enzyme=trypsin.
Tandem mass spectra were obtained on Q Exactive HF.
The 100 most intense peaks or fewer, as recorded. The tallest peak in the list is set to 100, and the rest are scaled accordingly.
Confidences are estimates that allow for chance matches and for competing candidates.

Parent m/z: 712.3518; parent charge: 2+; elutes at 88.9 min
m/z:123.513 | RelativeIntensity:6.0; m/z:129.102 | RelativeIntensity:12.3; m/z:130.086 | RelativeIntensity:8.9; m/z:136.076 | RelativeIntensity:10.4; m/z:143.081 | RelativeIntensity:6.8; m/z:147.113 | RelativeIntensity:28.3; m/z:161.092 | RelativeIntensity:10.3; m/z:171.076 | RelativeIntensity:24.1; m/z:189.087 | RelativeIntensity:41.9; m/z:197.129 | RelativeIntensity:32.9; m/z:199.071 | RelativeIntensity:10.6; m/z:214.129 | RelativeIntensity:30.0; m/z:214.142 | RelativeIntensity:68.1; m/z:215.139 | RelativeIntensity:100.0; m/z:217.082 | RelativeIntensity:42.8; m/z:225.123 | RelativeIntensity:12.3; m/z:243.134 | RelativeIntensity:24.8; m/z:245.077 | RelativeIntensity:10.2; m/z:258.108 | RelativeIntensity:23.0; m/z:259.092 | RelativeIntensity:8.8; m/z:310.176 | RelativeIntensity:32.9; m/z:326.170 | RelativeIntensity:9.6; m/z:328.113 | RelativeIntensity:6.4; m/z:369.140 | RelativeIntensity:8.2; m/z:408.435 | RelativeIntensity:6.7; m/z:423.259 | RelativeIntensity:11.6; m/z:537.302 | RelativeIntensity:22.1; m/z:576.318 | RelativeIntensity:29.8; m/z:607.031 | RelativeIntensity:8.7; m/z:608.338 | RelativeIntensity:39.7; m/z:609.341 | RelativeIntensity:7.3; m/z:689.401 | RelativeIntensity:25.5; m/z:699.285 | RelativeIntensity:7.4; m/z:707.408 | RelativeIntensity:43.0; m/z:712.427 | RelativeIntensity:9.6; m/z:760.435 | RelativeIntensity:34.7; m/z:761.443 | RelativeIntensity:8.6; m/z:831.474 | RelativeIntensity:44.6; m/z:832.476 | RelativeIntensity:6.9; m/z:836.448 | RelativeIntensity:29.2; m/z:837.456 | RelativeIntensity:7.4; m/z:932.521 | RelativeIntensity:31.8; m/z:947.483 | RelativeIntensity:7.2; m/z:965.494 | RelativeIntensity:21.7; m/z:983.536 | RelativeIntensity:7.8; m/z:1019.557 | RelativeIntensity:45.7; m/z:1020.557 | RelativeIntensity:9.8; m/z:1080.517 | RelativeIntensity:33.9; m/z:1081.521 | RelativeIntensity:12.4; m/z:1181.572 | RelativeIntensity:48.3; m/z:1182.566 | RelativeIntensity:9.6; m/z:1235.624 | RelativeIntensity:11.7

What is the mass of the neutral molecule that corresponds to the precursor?
1422.689 Da = 2 × (m/z − 1.00728).

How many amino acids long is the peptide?
It contains 12 residues.

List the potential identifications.
1. ELTDEEVANIYK | confident, 99%

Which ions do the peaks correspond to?
129.102 y1-H2O
130.086 y1-NH3
136.076 imm(Y)
147.113 y1
189.087 internal-TD-CO
199.071 internal-TD-H2O
215.139 a2
217.082 internal-TD
225.123 b2-H2O
243.134 b2
245.077 internal-DE
259.092 internal-EE
310.176 y2
326.170 b3-H2O
423.259 y3
537.302 y4
608.338 y5
609.341 y5 iso1
699.285 b6-H2O
707.408 y6
836.448 y7
837.456 y7 iso1
947.483 y8-H2O
965.494 y8
1080.517 y9
1081.521 y9 iso1
1181.572 y10
1182.566 y10 iso1

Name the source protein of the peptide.
Transferase hexapeptide repeat protein (NAMH_1138, B9LA76, Nautilia profundicola), residues 151 to 162.

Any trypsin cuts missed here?
Count: 0.

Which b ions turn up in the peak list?
b2.

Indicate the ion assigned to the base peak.
m/z 215.139 is assigned as a2, that is, the first 2 residues (EL), charge 1+, minus CO.